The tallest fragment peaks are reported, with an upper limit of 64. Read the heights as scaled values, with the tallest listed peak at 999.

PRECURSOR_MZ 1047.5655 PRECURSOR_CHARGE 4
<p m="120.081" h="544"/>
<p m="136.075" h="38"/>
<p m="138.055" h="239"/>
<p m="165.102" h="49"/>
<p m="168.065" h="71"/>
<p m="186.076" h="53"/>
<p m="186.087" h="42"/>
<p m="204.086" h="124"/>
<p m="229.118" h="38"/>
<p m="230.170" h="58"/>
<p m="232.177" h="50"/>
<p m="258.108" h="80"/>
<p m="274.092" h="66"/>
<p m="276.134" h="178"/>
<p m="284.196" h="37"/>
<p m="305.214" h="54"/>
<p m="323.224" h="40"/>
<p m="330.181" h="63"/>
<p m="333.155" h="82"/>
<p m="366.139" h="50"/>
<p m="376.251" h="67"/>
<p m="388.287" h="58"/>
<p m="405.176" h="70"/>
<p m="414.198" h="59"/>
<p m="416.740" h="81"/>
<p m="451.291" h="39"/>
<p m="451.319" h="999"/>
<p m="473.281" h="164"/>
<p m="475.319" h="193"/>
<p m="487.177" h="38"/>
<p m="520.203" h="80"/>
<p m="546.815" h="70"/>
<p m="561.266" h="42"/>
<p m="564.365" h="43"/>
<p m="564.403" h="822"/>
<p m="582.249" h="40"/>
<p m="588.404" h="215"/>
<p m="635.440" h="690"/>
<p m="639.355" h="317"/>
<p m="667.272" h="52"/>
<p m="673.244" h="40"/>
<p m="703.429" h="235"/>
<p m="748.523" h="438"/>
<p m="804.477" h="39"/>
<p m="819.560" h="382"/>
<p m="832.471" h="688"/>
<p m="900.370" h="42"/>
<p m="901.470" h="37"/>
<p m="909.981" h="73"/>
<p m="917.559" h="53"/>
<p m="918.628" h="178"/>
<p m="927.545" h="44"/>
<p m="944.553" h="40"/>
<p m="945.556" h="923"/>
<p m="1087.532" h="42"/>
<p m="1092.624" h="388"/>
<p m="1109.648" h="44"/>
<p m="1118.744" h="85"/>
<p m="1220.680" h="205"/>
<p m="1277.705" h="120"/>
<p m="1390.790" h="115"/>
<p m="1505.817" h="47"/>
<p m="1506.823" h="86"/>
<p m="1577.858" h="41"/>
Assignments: 451.319 y1; 564.403 y2; 635.440 y3; 748.523 y4; 819.560 y5; 918.628 y6; 1118.744 y8; 376.251 b1; 475.319 b2; 588.404 b3; 703.429 b4; 832.471 b5; 945.556 b6; 1092.624 b7; 1220.680 b8; 1277.705 b9; 1390.790 b10; 1505.817 b11; 927.545 b6-H2O; 804.477 a5; 917.559 a6; 186.087 int QG; 229.118 int ID; 258.108 int EQ; 276.134 int FQ; 284.196 int LVA; 333.155 int FQG; 405.176 int FQE; 414.198 int QGLD; 487.177 int NQDE; 520.203 int DFQE; 120.081 imm(F); 305.214 whole tag
Assignment: [TMTpro]-AVIDEIFQGLDANQDEQVDFQEFISLVAIALK[TMTpro], probability 0.99
Theoretical neutral mass: 4186.2335 Da
Cleavages seen: 18 of 31
From protein: Protein S100-A12 (S100A12, P80511)
Residues: 52-83
Organism: Homo sapiens
Precursor neutral mass: 4186.233 Da
Residues whose order the peaks leave open: A12-I24, S25-L26

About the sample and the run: The specimen is from Homo sapiens. Enzyme used for proteolysis: trypsin. Spectra were recorded on Orbitrap Exploris 480 using HCD fragmentation.